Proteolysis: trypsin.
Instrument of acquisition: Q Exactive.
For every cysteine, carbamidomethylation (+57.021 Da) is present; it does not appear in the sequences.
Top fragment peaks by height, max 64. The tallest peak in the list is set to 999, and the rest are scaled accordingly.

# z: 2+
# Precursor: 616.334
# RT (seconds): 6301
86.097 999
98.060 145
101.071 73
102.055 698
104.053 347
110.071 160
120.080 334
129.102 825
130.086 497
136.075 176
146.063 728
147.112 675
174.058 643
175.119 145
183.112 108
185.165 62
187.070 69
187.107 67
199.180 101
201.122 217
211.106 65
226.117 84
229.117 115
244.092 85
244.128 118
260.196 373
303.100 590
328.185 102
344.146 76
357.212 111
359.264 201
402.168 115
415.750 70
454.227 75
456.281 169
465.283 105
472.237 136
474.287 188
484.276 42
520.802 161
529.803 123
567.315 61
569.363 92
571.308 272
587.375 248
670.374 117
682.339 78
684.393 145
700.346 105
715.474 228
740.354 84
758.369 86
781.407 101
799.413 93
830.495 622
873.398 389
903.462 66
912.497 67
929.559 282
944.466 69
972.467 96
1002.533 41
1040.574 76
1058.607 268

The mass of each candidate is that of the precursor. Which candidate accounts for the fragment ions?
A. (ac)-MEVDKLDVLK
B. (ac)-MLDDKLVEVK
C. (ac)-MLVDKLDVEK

A: (ac)-MEVDKLDVLK. Matched b and y fragment ions: 18 for A, 11 for B and 4 for C.

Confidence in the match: near certain, 99%
Marked peaks:
ion	m/z
y1 +K	147.11
y2 +L	260.20
y3 +V	359.26
y4 +D	474.29
y5 +L	587.38
y6 +K	715.47
y7 +D	830.50
y7++	415.75
y8 +V	929.56
y8++	465.28
y9 +E	1058.61
y9++	529.80
b1 +(ac)-M	174.06
b2 +E	303.10
b3 +V	402.17
b6 +DKL	758.37
b7 +D	873.40
b8 +V	972.47
y1-H2O	129.10
y1-NH3	130.09
y4-H2O	456.28
y5-H2O	569.36
y9-H2O++	520.80
a1	146.06
a8	944.47
internal EV-CO	201.12
internal EV-H2O	211.11
internal EV	229.12
internal DK	244.13
internal LDV	328.19
internal EVD	344.15
internal DKL	357.21
internal EVDK	472.24
imm(L/I)	86.10
imm(E)	102.06
imm(M)	104.05